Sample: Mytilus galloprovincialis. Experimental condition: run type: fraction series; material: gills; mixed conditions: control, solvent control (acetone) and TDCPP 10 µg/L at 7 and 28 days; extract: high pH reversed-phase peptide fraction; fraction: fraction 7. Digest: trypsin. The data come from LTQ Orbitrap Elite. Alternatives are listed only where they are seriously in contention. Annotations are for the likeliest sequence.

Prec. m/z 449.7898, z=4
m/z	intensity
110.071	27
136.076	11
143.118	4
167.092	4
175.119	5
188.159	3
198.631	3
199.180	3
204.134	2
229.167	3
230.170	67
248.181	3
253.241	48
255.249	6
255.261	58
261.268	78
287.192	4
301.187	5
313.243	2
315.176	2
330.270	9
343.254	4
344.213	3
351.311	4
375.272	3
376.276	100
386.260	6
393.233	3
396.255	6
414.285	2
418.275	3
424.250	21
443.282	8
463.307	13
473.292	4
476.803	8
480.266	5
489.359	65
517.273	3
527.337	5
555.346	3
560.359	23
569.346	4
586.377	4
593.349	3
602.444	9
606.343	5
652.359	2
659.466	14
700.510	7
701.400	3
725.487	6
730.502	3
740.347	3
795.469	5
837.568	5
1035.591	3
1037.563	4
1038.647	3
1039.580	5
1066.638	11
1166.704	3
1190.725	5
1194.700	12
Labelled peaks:
- 110.071: imm(H)
- 230.170: tag ion
- 343.254: b1
- 376.276: y1
- 476.803: b4²⁺
- 489.359: y2
- 569.346: b6²⁺
- 602.444: y3
- 659.466: y4
- 700.510: b2
- 730.502: y5
- 837.568: b3
- 1038.647: a5
- 1066.638: b5
- 1166.704: a7
- 1194.700: b7
Match: [TMT6plex]-LK[TMT6plex]HDNAGLIK[TMT6plex], 99%
Theoretical neutral mass: 1795.1288 Da; From protein: Uncharacterized protein (MGAL_10B085788, A0A8B6CVJ5); Measured neutral mass: 1795.130 Da